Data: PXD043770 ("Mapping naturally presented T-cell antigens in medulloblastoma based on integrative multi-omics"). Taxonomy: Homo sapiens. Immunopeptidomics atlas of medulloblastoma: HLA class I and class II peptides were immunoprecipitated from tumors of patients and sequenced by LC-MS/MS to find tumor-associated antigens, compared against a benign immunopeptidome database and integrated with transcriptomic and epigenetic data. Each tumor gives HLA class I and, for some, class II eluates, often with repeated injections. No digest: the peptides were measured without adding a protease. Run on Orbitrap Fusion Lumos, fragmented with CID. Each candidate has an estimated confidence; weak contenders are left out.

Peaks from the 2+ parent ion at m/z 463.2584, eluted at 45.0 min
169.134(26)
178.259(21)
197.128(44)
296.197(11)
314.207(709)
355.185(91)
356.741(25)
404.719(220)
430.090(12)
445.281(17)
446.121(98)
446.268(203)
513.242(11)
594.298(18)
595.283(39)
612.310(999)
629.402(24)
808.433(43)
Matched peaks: internal VP-28 169.134; internal VP 197.128; y3-18 296.197; y3 314.207; b4 513.242; b5-18 594.298; b5-17 595.283; b5 612.310; b7 808.433
Likeliest peptide: QQQQVPVV
Probability correct: 90%
Also possible: -
Molecular formula: C40H68N12O13; Monoisotopic mass: 924.5029 Da; Mass error: -0.7 ppm; Intensity explained: 73%; Cleavages seen: 3 of 7; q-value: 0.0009; Taxon: Homo sapiens; Neutral mass: 924.502 Da; Order not shown by the fragments: P6-V7